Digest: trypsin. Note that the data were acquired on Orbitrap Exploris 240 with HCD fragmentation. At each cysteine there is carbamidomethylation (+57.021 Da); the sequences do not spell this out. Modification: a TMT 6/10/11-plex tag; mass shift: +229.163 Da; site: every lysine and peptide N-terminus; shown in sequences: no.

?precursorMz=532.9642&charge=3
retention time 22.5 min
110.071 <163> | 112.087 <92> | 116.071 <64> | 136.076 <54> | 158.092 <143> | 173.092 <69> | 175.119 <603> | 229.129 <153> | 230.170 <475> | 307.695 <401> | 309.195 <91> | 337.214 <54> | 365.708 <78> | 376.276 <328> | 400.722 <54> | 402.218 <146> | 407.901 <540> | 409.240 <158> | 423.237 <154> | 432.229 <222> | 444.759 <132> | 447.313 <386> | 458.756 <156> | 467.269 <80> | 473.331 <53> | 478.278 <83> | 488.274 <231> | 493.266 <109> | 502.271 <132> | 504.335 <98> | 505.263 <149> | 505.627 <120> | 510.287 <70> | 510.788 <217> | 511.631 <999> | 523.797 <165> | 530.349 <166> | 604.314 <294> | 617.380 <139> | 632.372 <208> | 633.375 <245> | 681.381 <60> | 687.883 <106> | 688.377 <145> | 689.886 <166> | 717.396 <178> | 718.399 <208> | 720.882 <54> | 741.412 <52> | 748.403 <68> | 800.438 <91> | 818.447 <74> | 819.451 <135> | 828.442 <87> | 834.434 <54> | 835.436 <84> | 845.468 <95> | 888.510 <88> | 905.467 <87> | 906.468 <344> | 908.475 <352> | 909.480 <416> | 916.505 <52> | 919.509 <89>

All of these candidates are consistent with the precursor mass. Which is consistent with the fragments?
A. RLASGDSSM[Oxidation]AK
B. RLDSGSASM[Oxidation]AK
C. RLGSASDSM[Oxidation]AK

B: RLDSGSASM[Oxidation]AK. The b and y ion matches total 6 for A, 9 for B and 6 for C.

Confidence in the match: 99%
Explained peaks: 376.276 y1; 447.313 y2; 681.381 y4; 307.695 b3²⁺; 845.468 b6; 423.237 b6²⁺; 916.505 b7; 458.756 b7²⁺; 502.271 b8²⁺; 530.349 y3-CH4SO; 617.380 y4-CH4SO; 919.509 y8-CH4SO; 741.412 b5-NH3; 828.442 b6-NH3; 493.266 b8-H2O²⁺; 888.510 a7; 511.631 p-CH4SO³⁺; 112.087 imm R-NH3; 230.170 whole tag
Another precursor seems to contribute: SDTALTAR, 2+, precursor 532.30. Ions: 175.119 y1; 432.229 b2; 604.314 b4; 632.372 y6; 717.396 b5; 818.447 b6